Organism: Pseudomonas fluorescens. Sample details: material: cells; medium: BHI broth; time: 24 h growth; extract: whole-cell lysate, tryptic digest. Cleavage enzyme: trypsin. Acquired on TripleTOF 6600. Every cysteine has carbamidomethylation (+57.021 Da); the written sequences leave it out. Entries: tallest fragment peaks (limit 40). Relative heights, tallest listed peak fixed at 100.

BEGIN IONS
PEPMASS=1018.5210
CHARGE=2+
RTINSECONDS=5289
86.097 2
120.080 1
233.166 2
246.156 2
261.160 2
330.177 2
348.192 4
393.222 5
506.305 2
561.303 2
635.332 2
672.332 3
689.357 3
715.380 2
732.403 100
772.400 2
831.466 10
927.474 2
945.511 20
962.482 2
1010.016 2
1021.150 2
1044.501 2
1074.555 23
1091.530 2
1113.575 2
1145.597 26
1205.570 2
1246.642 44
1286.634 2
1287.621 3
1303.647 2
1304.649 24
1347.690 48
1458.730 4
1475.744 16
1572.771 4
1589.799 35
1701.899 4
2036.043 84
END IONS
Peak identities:
246.156	y(2) +AR
393.222	y(3) +F
506.305	y(4) +L
732.403	y(6) +PE
831.466	y(7) +V
945.511	y(8) +N
1074.555	y(9) +E
1145.597	y(10) +A
1246.642	y(11) +T
1347.690	y(12) +T
1475.744	y(13) +Q
1589.799	y(14) +N
261.160	b(2) +IF
348.192	b(3) +S
561.303	b(5) +VN
689.357	b(6) +Q
962.482	b(9) +TTA
1091.530	b(10) +E
1205.570	b(11) +N
1304.649	b(12) +V
715.380	y(6)-17
1458.730	y(13)-17
1572.771	y(14)-17
330.177	b(3)-18
672.332	b(6)-17
772.400	b(7)-18
1286.634	b(12)-18
1287.621	b(12)-17
233.166	a(2)
1010.016	p-17^2
2036.043	p
86.097	imm. L/I
120.080	imm. F
Candidate sequences:
1. IFSVNQTTAENVPELFAR - 0.70
2. LFSVNQTTAENVPELFAR - 0.30
I/L variants: identical fragment masses.